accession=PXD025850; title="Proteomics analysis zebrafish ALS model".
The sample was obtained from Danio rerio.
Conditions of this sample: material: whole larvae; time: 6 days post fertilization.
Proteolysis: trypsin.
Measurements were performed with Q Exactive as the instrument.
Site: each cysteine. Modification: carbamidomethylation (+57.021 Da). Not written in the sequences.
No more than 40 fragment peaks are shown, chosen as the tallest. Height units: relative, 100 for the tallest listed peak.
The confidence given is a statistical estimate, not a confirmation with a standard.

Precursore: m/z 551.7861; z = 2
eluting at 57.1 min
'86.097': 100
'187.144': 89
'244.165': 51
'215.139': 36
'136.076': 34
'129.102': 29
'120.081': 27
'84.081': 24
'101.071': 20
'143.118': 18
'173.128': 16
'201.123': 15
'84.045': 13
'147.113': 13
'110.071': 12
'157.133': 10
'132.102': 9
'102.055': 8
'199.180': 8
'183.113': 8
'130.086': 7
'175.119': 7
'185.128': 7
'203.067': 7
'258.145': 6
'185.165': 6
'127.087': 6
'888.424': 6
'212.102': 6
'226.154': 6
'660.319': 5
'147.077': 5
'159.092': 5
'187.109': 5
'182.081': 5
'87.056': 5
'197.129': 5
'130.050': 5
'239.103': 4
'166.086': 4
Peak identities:
imm L/I: 86.097
a2: 187.144
y2: 244.165
b2: 215.139
y1-H2O: 129.102
imm K-NH3: 84.081
imm E-H2O: 84.045
y1: 147.113
imm E: 102.055
y1-NH3: 130.086
internal-SD: 203.067
y8: 888.424
y2-H2O: 226.154
y6: 660.319
internal-VS: 187.109
b2-H2O: 197.129
Assignment: TIEVSDVDPK
Assignment confidence: fairly high, 90%
PTMs: none
Formula: C47H79N11O19
Calculated monoisotopic mass: 1101.5554 Da
Share of listed intensity explained: 62%
Cleavages seen: 4 of 9
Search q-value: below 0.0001
From protein: Calcium channel, voltage-dependent, gamma subunit 6a isoform X1 (cacng6a, A0AC58HX17)
Species: Danio rerio